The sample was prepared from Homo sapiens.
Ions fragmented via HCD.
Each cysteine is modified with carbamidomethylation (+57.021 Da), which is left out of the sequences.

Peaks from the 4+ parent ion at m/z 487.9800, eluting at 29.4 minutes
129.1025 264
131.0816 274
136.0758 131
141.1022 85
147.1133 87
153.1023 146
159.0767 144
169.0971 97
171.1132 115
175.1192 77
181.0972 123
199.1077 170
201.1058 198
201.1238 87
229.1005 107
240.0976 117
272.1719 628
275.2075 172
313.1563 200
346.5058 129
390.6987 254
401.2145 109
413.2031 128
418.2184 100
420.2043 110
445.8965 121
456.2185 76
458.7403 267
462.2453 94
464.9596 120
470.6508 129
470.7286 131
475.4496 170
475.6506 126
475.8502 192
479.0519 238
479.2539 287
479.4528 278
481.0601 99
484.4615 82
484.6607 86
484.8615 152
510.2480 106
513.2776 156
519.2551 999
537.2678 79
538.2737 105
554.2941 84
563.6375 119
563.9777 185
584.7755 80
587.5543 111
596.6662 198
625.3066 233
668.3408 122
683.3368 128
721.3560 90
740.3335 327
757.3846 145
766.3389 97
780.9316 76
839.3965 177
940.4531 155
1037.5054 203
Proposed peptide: PAKEQEPMPTVDSHEPR at M+1 - 90%
PTMs: none
Theoretical neutral mass: 1946.9156 Da
Share of listed intensity explained: 52%
Bonds covered: 13 of 16
Protein match: Jupiter microtubule associated homolog 2 (JPT2, Q9H910)
Organism: Homo sapiens
Residues whose order the peaks leave open: P1-A2, K3-Q5
Fragment matches: 175.1192 y1, 272.1719 y2, 401.2145 y3, 538.2737 y4, 625.3066 y5, 313.1563 y5(2+), 740.3335 y6, 839.3965 y7, 420.2043 y7(2+), 940.4531 y8, 470.7286 y8(2+), 1037.5054 y9, 519.2551 y9(2+), 346.5058 y9(3+), 584.7755 y10(2+), 169.0971 b2, 554.2941 b5, 683.3368 b6, 390.6987 b7(2+), 456.2185 b8(2+), 510.2480 y9-H2O(2+), 537.2678 b5-NH3, 141.1022 a2, 171.1132 int. PT-CO, 181.0972 int. PT-H2O, 199.1077 int. PT, 201.1058 int. PM-CO, 201.1238 int. TV, 229.1005 int. PM, 413.2031 int. PTVD